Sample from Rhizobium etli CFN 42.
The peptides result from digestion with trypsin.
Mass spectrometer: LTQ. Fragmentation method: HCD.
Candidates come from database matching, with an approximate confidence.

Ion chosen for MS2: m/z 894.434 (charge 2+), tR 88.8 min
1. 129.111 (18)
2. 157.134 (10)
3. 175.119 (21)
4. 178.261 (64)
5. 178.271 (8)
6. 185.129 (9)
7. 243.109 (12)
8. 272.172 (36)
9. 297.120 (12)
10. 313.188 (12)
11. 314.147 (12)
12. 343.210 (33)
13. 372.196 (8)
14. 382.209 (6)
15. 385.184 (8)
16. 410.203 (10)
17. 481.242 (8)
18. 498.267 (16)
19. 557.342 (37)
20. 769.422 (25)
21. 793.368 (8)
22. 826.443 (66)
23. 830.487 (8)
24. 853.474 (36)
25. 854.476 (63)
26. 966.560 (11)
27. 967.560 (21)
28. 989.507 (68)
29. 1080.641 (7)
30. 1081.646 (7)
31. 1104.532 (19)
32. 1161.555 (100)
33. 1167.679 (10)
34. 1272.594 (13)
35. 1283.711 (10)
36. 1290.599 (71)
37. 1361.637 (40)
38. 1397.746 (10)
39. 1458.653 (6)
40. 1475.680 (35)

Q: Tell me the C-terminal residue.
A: Arginine, i.e. R.

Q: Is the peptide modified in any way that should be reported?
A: No, none.

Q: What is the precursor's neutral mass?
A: 1786.853 Da [(m/z − 1.00728) × 2].

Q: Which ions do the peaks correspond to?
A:
a2: 157.134
y1: 175.119
b2: 185.129
internal QN: 243.109
y2: 272.172
b3: 313.188
internal AQN: 314.147
y3: 343.210
internal AQNA: 385.184
b4-17: 410.203
b5-17: 481.242
b5: 498.267
y5: 557.342
y7: 769.422
y15-18^2: 793.368
y8: 826.443
y9: 989.507
y10: 1104.532
y11: 1161.555
y12-18: 1272.594
y12: 1290.599
y13: 1361.637
y14-17: 1458.653
y14: 1475.680

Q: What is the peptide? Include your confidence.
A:
1) LAQNAEGDYGPDTIAPR (0.99)

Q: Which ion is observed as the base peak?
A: m/z 1161.555 corresponds to y11, i.e. the last 11 residues (GDYGPDTIAPR), charge 1+.

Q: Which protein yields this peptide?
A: Recombinase protein, phage integrase family (RHE_CH00241, Q2KDM1), residues 175 to 191.